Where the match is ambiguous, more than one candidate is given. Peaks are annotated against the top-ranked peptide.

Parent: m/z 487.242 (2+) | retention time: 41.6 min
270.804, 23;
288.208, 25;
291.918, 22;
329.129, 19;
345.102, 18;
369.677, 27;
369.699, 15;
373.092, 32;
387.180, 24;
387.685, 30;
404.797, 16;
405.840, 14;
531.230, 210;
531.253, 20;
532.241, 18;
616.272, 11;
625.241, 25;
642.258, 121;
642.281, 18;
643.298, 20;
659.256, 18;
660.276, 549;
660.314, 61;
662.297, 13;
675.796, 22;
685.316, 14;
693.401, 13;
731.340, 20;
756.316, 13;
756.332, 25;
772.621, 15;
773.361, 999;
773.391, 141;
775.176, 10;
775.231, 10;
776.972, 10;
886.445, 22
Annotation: 288.208 y2, 531.230 y3, 660.276 y4, 773.361 y5, 387.180 y5^2, 886.445 y6, 642.258 y4-H2O, 756.332 y5-NH3
ID: SILEY(ph)LR
Posterior probability: 0.99
Next best: nothing close
Modifications: phosphorylation on Y5; Molecular formula: C41H69N10O15P; Calculated mass: 972.4681 Da; Intensity explained: 74%; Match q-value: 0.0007

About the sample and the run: The material is from Homo sapiens. Experimental condition: strain: HEK293T; material: cell lysate; extract: TiO2 phosphopeptide enrichment. Protein digestion was performed with trypsin.